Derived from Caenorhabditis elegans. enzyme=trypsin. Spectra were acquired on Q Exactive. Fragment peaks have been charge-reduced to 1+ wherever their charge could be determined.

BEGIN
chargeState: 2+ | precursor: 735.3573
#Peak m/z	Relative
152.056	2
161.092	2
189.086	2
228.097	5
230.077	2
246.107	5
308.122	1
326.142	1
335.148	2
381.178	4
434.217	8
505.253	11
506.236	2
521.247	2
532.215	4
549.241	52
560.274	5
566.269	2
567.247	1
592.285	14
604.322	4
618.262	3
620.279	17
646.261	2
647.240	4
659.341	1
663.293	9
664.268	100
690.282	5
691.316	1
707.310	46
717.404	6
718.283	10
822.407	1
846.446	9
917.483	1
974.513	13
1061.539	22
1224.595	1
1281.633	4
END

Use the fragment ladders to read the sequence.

The precursor ion (m/z 735.3573, charge 2+) has a neutral mass of 1468.700 Da.

From the C-terminus, the y series, with water plus one proton (19.018) as its origin:
y2 335.148: +316.130 = maybe C(+57.02) + R; order not shown
y3 434.217: +99.069 = V
y4 505.253: +71.036 = A
y5 604.322: +99.069 = V
y6 717.404: +113.082 = L/I
y7 846.446: +129.042 = E
y8 917.483: +71.037 = A
y9 974.513: +57.030 = G
y10 1061.539: +87.026 = S
y11 1224.595: +163.056 = Y
The whole peptide (MH+) lies 245.11 above the last y ion, matching an unread stretch

b ions: N-terminus first, starting mass one proton (1.007):
b2 189.086: +188.079 = maybe G + M, or S + T; order not shown
b3 246.107: +57.021 = G

What the steps support is [gap 188.079]GYSGAELVAV[gap 316.130]; they leave the rest open. Each L may be isoleucine.

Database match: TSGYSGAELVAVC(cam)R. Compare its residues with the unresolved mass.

188.079 Da is TS, whose residues add up to 188.080.
316.130 Da is C(cam)R, whose residues add up to 316.132.
Total: 1468.698 Da calculated, 1468.700 Da from the precursor.

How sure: 0.99
Interpreted peaks: 1061.539 y10, 974.513 y9, 505.253 y4, 846.446 y7, 434.217 y3, 717.404 y6, 228.097 b3-H2O, 246.107 b3, 604.322 y5, 189.086 b2, 161.092 a2, 335.148 y2, 308.122 int SGY, 917.483 y8, 1224.595 y11